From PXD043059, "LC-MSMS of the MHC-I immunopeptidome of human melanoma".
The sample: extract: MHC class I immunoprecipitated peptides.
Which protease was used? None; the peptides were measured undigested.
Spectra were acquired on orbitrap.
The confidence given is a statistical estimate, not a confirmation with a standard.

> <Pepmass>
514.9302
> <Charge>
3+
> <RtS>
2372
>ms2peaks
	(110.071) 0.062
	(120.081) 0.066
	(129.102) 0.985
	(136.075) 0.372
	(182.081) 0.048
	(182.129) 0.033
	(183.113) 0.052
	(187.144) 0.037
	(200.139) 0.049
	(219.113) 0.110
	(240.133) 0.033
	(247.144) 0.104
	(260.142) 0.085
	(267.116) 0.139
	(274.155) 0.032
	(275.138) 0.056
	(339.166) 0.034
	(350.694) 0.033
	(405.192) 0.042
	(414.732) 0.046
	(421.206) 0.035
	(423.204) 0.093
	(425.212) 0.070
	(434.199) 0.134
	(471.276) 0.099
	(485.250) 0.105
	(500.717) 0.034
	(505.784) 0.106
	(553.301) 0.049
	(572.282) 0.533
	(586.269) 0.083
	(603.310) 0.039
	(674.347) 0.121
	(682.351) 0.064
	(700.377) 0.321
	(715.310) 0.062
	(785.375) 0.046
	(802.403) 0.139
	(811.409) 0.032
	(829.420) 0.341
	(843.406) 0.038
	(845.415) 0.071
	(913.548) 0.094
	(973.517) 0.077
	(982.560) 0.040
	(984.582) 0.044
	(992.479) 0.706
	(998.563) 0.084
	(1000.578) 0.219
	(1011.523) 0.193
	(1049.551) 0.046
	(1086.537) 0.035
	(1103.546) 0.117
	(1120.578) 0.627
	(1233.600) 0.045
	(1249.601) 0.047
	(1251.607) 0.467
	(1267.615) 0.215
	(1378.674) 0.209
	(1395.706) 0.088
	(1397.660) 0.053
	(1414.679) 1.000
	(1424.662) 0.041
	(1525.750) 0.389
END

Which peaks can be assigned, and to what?
ion	m/z
imm. F	120.081
imm. Y	136.075
MK internal	260.142
b2-H2O	274.155
b2-NH3	275.138
y5++	350.694
b3-H2O	405.192
KYE internal	421.206
b3	423.204
y3	485.250
y4	572.282
YMKY internal	586.269
y5	700.377
y6-H2O	811.409
y6	829.420
b6	843.406
y7	992.479
y8-NH3	1103.546
y8	1120.578
y9-H2O	1233.600
y9	1251.607
y10-NH3	1397.660
y10	1414.679

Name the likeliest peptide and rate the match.
KYMKYEKSYRF
Confidence: confident, 99%

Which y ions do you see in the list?
y3, y4, y5, y6, y7, y8, y9 and y10.